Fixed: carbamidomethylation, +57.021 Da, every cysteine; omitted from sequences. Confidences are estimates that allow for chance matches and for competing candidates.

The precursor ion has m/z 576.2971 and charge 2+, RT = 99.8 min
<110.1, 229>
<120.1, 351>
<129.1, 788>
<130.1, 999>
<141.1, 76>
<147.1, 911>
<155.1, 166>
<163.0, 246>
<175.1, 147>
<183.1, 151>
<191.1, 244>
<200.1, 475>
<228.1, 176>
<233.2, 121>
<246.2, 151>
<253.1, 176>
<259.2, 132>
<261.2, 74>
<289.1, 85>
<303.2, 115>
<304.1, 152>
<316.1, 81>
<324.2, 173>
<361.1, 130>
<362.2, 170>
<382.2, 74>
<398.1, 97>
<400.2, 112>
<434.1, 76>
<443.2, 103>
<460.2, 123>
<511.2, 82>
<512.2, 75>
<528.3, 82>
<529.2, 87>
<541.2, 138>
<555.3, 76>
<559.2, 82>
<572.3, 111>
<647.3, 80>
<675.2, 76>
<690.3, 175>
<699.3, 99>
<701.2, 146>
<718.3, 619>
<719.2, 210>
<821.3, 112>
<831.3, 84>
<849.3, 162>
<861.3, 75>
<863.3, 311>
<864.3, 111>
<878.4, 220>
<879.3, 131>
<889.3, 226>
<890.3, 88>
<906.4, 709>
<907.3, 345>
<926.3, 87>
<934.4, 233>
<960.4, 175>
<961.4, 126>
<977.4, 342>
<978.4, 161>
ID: [+43.0058]-FLREEMGVK (confidence 90%)
Elemental formula: C50H82N14O15S; Monoisotopic mass: 1150.5805 Da; Mass error: -0.7 ppm; Intensity explained: 52%; Bond coverage: 7 of 8; Source protein: Isocitrate dehydrogenase [NADP] (icd, P08200); Protein positions: 178-186; Order not fixed by the main ion series: none
Peak assignments: y1 at 147.1; y1-H2O at 129.1; b7 at 906.4; b5 at 718.3; immonium F at 120.1; b7 isotope at 907.3; a1 at 163.0; b1 at 191.1; b7-NH3 at 889.3; a7 at 878.4; b5 isotope at 719.2; y2-H2O at 228.1; a5 at 690.3; b6 at 849.3; b2 at 304.1; y2 at 246.2; b5-NH3 at 701.2; b3 at 460.2; y3 at 303.2; a6 at 821.3; b4-NH3 at 572.3; b3-NH3 at 443.2; b7-NH3 isotope at 890.3; b6-H2O or y7-NH3 at 831.3; y4 at 434.1; y6-NH3 at 675.2

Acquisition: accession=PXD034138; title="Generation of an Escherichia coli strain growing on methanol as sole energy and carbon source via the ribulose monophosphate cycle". Material from Escherichia coli was analysed. The sample: material: cells. Digest: trypsin. What were the spectra measured on? Orbitrap Fusion Lumos. The fragment scans are low resolution (about ±0.5 m/z).